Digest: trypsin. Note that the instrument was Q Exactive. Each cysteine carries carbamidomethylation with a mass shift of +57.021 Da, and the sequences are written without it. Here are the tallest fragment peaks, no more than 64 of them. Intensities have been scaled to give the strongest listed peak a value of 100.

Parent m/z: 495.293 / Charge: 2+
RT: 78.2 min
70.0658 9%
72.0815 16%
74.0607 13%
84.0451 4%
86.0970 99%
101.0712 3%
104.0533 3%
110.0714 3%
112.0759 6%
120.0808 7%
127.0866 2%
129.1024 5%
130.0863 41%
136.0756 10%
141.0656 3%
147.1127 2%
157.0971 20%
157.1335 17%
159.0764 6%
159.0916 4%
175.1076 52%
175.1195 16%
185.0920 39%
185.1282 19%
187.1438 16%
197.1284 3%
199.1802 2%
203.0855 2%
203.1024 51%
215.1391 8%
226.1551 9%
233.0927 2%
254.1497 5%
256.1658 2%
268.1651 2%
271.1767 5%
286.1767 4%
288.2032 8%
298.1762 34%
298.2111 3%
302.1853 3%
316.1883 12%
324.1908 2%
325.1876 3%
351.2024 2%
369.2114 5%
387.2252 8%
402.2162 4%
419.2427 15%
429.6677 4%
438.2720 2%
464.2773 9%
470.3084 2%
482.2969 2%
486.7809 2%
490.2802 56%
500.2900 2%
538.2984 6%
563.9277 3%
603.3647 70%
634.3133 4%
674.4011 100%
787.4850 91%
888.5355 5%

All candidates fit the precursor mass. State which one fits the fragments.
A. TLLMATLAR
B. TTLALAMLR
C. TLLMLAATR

B, sequence TTLALAMLR.

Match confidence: confident, 99%
Peak identities:
mz,ion
74.0607,a1
86.0970,Imm-L/I
104.0533,Imm-M
157.1335,internal-LA-CO
175.1076,a2
175.1195,y1
185.0920,b2-H2O
185.1282,internal-LA
187.1438,internal-TL-CO
197.1284,internal-TL-H2O
203.0855,internal-AM
203.1024,b2
215.1391,internal-TL
256.1658,internal-ALA
268.1651,internal-TLA-H2O
271.1767,y2-NH3
286.1767,internal-TLA
288.2032,y2
298.1762,b3-H2O
298.2111,internal-LAL
302.1853,y5^2
316.1883,b3
369.2114,b4-H2O
387.2252,b4
402.2162,y3-NH3
419.2427,y3
482.2969,b5-H2O
486.7809,parent-NH3^2
490.2802,y4
603.3647,y5
674.4011,y6
787.4850,y7
888.5355,y8